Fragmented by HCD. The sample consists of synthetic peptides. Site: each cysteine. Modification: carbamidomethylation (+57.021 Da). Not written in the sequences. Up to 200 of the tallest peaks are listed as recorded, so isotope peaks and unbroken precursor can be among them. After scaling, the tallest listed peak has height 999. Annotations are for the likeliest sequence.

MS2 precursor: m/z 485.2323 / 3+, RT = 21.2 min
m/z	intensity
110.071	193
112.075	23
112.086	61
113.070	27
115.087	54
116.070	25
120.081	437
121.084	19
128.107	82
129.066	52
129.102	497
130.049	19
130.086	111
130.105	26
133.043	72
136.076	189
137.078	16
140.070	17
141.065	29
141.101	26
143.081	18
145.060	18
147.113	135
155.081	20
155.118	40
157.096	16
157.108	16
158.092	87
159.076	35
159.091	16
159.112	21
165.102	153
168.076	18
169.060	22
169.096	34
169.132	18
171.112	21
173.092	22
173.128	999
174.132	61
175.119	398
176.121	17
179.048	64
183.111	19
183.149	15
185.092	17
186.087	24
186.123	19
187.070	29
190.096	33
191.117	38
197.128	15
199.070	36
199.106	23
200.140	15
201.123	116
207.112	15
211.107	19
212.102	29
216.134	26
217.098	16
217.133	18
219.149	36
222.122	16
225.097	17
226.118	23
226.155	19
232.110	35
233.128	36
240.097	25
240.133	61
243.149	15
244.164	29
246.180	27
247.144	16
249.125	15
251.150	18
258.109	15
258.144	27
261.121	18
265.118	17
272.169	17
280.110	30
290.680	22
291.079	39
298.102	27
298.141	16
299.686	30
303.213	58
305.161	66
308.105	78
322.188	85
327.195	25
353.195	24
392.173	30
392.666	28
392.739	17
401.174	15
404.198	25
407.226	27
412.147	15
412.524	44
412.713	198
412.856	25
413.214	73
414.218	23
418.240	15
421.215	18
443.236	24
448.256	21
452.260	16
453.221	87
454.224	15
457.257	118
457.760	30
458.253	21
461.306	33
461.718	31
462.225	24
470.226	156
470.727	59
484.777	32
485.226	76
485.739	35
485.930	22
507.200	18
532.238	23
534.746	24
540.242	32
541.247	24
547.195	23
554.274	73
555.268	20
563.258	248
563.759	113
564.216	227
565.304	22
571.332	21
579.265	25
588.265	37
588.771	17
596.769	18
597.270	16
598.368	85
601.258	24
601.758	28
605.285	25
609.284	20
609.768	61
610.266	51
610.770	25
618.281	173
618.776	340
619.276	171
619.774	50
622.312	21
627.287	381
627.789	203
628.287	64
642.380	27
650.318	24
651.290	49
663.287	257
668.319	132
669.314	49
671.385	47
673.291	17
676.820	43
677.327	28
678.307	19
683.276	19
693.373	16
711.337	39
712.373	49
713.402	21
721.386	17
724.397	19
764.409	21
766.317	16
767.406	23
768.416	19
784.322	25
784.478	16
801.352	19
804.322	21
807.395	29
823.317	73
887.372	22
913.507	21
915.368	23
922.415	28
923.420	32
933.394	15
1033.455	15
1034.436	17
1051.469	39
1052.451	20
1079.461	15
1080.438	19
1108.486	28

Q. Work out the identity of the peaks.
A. 175.119 -> y1 | 322.188 -> y2 | 554.274 -> y4 | 668.319 -> y5 | 412.713 -> y6(2+) | 470.226 -> y7(2+) | 534.746 -> y8(2+) | 563.258 -> y9(2+) | 627.287 -> y10(2+) | 676.820 -> y11(2+) | 201.123 -> b2 | 157.108 -> y1-H2O | 158.092 -> y1-NH3 | 305.161 -> y2-NH3 | 651.290 -> y5-NH3 | 807.395 -> y6-NH3 | 404.198 -> y6-NH3(2+) | 922.415 -> y7-NH3 | 1051.469 -> y8-NH3 | 1108.486 -> y9-NH3 | 618.281 -> y10-H2O(2+) | 618.776 -> y10-NH3(2+) | 183.111 -> b2-H2O | 173.128 -> a2 | 159.076 -> internal GE-CO | 169.060 -> internal GE-H2O | 186.087 -> internal QG | 187.070 -> internal GE | 401.174 -> internal EDR | 112.086 -> imm. R-NH3 | 120.081 -> imm. F | 121.084 -> imm. F 13C | 174.132 -> a2 13C | 176.121 -> y1 13C | 413.214 -> y6(2+) 13C | 470.727 -> y7(2+) 13C | 563.759 -> y9(2+) 13C | 619.276 -> y10-NH3(2+) 13C | 619.774 -> y10-NH3(2+) 13C2 | 627.789 -> y10(2+) 13C | 628.287 -> y10(2+) 13C2 | 677.327 -> y11(2+) 13C | 923.420 -> y7-NH3 13C

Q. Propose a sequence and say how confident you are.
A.
1. TVQGEDRNTMFR	0.99

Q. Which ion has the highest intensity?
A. What appears at m/z 173.128 is a2, namely the first 2 residues (TV), charge 1+, minus CO.

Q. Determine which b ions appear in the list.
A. b2.

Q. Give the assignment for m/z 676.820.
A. m/z 676.820 is due to y11(2+), that is, the last 11 residues (VQGEDRNTMFR), charge 2+.

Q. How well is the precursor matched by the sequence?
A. The theoretical m/z is 485.2333, which gives an error of -2.0 ppm.